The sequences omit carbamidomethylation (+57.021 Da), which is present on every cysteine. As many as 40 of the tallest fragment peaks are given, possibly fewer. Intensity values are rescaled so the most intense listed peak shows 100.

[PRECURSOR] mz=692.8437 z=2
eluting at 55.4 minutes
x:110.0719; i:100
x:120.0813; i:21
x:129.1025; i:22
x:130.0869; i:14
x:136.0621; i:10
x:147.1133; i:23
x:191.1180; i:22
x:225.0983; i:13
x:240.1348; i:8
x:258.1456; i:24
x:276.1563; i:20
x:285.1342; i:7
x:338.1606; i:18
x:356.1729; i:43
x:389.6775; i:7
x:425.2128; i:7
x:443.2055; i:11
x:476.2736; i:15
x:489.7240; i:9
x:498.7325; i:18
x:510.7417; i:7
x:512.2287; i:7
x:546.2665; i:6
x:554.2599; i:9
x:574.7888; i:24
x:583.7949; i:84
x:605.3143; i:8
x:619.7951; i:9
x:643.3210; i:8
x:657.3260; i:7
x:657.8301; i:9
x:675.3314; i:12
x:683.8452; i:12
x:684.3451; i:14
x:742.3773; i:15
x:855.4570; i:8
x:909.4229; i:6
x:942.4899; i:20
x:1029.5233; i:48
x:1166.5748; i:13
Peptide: AFHSSLHESIQ[+0.9840]K, 0.99
Calculated mass: 1383.6783 Da | Mass error: -3.9 ppm | Bond coverage: 11 of 11 | Source protein: Plasma membrane calcium-transporting ATPase 4 (ATP2B4, P23634) | Protein positions: 1145-1156 | Organism: Homo sapiens | Observed mass: 1383.673 Da | Residues whose order the peaks leave open: none
Assignments:
110.0719 → immonium H
120.0813 → immonium F
129.1025 → y1-H2O
130.0869 → y1-NH3
147.1133 → y1
191.1180 → a2
225.0983 → int. HS
258.1456 → y2-H2O
276.1563 → y2
285.1342 → int. FH
338.1606 → b3-H2O
356.1729 → b3
425.2128 → int. HSSL
443.2055 → b4
476.2736 → y4
489.7240 → b9-H2O++
498.7325 → b9++
512.2287 → b5-H2O
546.2665 → b10-H2O++
574.7888 → y10-H2O++
583.7949 → y10++
605.3143 → y5
619.7951 → b11++
643.3210 → b6
657.3260 → y11++
657.8301 → y11++ M+1
683.8452 → prec-H2O++
684.3451 → prec-H2O++ M+1
742.3773 → y6
855.4570 → y7
909.4229 → b8
942.4899 → y8
1029.5233 → y9
1166.5748 → y10

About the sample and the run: The sample comes from Homo sapiens. Recorded for this sample: material: cells; extract: HLA class I bound peptides (immunoprecipitation); fraction: SCX fraction 3. The peptide ions were fragmented by HCD.